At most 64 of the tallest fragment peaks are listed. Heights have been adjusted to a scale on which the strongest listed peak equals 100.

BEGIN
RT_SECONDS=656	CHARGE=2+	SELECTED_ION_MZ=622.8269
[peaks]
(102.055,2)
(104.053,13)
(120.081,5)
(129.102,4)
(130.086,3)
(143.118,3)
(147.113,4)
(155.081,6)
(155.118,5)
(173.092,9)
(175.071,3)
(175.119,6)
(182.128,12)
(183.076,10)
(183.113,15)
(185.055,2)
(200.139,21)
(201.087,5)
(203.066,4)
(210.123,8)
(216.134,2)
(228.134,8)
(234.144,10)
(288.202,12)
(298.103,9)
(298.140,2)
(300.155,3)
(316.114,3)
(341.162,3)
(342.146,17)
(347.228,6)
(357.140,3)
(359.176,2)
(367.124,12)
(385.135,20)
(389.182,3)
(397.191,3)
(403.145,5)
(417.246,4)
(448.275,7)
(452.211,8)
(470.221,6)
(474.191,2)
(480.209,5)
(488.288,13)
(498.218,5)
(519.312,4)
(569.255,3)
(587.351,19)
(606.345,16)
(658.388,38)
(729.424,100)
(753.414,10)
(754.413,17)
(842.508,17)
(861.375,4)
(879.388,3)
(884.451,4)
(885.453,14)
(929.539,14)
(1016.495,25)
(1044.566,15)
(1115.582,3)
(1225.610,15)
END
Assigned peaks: 175.119 y(1) +R, 288.202 y(2) +L, 417.246 y(3) +E, 587.351 y(5) +VA, 658.388 y(6) +A, 729.424 y(7) +A, 842.508 y(8) +I, 929.539 y(9) +S, 1044.566 y(10) +D, 201.087 b(2) +EA, 316.114 b(3) +D, 403.145 b(4) +S, 183.076 b(2)-H2O, 298.103 b(3)-H2O, 385.135 b(4)-H2O, 498.218 b(5)-H2O, 569.255 b(6)-H2O, 102.055 a(1), 173.092 a(2), 175.071 internal DS-CO, 185.055 internal DS-H2O, 203.066 internal DS, 300.155 internal VAE
Rank 1: EADSIAAVAELR (99%)
Calculated mass: 1243.6408 Da; Mass error: -1.3 ppm; Bonds covered: 9 of 11; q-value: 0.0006; Neutral mass: 1243.639 Da; Residues whose order the peaks leave open: E1-A2, V8-A9

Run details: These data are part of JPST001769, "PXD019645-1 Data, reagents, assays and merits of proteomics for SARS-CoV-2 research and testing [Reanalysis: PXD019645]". The digest was prepared with trypsin. The peptides were measured on Orbitrap Fusion Lumos.